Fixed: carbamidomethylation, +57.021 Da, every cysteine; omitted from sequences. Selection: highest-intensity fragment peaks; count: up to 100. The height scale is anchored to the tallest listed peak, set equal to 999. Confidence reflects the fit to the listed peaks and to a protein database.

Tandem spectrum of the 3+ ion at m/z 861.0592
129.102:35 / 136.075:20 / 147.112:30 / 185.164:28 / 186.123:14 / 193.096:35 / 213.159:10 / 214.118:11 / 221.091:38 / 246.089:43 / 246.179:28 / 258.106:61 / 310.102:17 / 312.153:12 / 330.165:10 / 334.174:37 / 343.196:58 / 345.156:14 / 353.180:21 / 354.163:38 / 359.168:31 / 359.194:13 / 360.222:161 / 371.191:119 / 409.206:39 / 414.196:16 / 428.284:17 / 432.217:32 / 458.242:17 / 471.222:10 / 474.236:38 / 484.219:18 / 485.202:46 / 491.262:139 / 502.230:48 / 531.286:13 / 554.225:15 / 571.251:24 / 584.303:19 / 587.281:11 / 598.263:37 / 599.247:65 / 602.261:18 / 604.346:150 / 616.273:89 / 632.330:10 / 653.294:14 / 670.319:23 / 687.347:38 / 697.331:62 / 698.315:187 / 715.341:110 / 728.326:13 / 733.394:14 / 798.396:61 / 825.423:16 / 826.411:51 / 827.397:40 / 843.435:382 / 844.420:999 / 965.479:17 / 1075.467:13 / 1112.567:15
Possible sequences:
1. GYIVEM(ox)QEEGTTDWKPVNEPDK (90%)
Modified residues: oxidation on M6; Molecular formula: C112H169N27O41S; Intensity explained: 7%; Cleavages seen: 6 of 21; Source protein: Titin (Ttn, A2ASS6); Residues: 17527-17548; Species: Mus musculus; Measured neutral mass: 2580.156 Da; Order taken from the database: G1-Y2, V4-D13, W14-K15, P16-E19, P20-D21
Interpreted peaks:
129.102 → y1-H2O
136.075 → imm. Y
147.112 → y1
193.096 → a2
221.091 → b2
334.174 → b3
359.194 → y3
798.396 → y7
1112.567 → y9

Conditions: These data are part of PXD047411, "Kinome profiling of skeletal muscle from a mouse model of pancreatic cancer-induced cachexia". The sample material stems from Mus musculus. Enzyme: trypsin. Acquisition: HCD on Q Exactive HF.